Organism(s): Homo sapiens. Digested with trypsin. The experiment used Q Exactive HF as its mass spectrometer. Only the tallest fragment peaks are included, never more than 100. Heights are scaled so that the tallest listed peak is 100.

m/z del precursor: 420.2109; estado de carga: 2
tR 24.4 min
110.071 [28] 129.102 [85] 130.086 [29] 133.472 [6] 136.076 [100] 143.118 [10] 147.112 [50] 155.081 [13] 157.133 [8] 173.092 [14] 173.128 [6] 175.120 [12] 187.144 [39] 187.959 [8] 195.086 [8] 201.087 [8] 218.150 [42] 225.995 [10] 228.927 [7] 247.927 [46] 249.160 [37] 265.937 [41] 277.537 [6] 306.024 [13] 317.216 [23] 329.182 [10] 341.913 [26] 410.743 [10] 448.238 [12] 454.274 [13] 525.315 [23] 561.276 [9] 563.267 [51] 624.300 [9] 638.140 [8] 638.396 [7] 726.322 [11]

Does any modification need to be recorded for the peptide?
No modifications to list.

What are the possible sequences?
LYDTEAK (0.98)

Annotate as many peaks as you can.
y1-H2O 129.102
y1-NH3 130.086
imm. Y 136.076
y1 147.112
internal EA-CO 173.092
internal EA 201.087
y2 218.150
a2 249.160
y3-H2O 329.182
y4 448.238
y5 563.267
y6 726.322

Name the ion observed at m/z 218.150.
Identity of m/z 218.150: y2 - the last 2 residues (AK), charge 1+.

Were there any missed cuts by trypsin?
Missed cleavages: none.